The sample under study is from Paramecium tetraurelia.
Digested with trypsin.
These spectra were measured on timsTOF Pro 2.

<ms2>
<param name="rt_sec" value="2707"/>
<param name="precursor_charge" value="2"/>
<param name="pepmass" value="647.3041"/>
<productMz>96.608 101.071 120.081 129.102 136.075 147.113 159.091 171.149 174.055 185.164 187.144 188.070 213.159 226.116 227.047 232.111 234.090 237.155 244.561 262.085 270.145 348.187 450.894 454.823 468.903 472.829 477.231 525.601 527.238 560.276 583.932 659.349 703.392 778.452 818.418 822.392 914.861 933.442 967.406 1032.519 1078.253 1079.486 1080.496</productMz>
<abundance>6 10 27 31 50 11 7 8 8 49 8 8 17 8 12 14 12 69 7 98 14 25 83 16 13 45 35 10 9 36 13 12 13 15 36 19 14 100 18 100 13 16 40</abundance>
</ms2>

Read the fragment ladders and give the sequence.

Neutral precursor mass: 1292.594 Da, from m/z 647.3041 at charge 2+.

The y series is read from the C-terminus and starts from water plus a proton (19.018):
y1 147.113: +128.095 = K
y3 348.187: +201.074 = a gap that may be N + S (this step gives no order)
y4 477.231: +129.044 = E
y6 703.392: +226.161 = tentatively L/I + L/I
y7 818.418: +115.026 = D
y8 933.442: +115.024 = D
y9 1032.519: +99.077 = V
Delta mass, final y ion to intact peptide (MH+): 261.08 = a gap that may be C(+57.02) + T, or M(+15.99) + N (this step gives no order)

What the steps support is (261.08 Da)VDD(226.161 Da)E(201.074 Da)K; they leave the rest open.

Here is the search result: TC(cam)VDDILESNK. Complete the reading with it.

TC(cam) weighs 261.078, for the gap of 261.08.
IL weighs 226.168, for the gap of 226.161.
SN weighs 201.075, for the gap of 201.074.
The peptide's calculated mass is 1292.592 Da.

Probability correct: 99%
Ion assignments: 129.10 [y1-H2O]; 147.11 [y1]; 234.09 [a2]; 262.09 [b2]; 348.19 [y3]; 477.23 [y4]; 703.39 [y6]; 818.42 [y7]; 933.44 [y8]; 1032.52 [y9]